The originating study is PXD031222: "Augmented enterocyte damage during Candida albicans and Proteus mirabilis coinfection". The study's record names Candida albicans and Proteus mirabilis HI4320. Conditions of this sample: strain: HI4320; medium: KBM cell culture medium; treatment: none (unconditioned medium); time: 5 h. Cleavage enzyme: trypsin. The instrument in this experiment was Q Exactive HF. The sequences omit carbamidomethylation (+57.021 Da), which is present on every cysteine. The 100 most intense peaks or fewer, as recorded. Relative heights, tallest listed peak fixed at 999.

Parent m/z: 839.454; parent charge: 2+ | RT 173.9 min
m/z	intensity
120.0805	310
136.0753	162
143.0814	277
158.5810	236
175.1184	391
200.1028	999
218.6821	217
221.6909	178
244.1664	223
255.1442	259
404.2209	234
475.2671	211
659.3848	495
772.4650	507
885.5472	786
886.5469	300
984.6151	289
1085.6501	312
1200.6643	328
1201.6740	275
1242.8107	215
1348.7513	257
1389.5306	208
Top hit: AAGMFDTVLLAIAASAR, 99%
Explained intensity: 67% | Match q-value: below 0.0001 | Protein match: Phosphopantetheine adenylyltransferase (coaD, B4F0X7) | Species: Proteus mirabilis | Residues the ladder does not order: M4-D6, A11-I12, A14-A16
Ions assigned:
- 120.0805: Imm-F
- 143.0814: b2
- 175.1184: y1
- 200.1028: b3
- 404.2209: y4
- 475.2671: y5
- 659.3848: y7
- 772.4650: y8
- 885.5472: y9
- 886.5469: y9 13C
- 984.6151: y10
- 1085.6501: y11